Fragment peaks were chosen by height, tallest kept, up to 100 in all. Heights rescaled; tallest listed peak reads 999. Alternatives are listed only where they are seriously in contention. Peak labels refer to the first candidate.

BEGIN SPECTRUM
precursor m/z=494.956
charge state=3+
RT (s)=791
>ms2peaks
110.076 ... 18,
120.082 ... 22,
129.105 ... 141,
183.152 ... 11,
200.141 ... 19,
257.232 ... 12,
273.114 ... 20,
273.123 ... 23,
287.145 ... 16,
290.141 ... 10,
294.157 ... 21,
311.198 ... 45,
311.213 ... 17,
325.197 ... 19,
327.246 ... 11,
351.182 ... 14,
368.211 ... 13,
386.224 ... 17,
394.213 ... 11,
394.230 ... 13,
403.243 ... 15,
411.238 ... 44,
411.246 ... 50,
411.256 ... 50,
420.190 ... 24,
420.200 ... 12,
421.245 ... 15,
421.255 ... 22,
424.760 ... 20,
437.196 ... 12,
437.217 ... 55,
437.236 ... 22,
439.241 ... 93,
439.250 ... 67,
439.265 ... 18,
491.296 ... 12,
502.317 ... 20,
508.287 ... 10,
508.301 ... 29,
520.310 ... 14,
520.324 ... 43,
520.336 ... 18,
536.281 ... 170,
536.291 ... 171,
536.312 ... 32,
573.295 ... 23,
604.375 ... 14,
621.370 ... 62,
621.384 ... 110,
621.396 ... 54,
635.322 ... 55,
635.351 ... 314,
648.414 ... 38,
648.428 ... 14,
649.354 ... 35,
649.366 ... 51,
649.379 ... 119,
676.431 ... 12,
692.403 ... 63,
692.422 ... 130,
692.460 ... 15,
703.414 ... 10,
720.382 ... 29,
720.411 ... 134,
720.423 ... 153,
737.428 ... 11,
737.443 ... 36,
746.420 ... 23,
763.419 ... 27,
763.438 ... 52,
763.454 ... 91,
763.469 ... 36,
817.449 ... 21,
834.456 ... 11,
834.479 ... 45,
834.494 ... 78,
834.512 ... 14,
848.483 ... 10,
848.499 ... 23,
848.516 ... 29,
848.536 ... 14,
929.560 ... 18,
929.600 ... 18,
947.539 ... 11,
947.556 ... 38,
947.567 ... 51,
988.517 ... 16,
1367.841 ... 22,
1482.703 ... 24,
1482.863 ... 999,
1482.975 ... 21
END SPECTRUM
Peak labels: y2 = 290.141; y3 = 437.217; y4 = 536.281; y5 = 635.351; y6 = 763.454; y7 = 834.479; b4 = 368.211; b5 = 439.241; b6 = 536.291; b7 = 649.379; b7++ = 325.197; b8 = 720.411; b9 = 848.516; b9++ = 424.760; b10 = 947.567; y2-NH3 = 273.123; y3-NH3 = 420.190; y6-NH3 = 746.420; y7-NH3 = 817.449; b3-NH3 = 294.157; b4-NH3 = 351.182; b5-H2O = 421.245; b10-H2O = 929.560; a5 = 411.246; a6 = 508.301; a7 = 621.384; a8 = 692.422; precursor = 1482.863; VFR internal = 403.243; VVFR internal = 502.317; immonium F = 120.082
Candidates:
  PGRGAPLAKVVFRD (high, 99%)
Theoretical neutral mass: 1481.8467 Da | Matched intensity: 61% | Species: Homo sapiens | Neutral mass: 1481.846 Da

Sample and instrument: Sample: Homo sapiens. No enzymatic digestion preceded the measurement of these peptides. Mass spectrometer: TripleTOF 5600.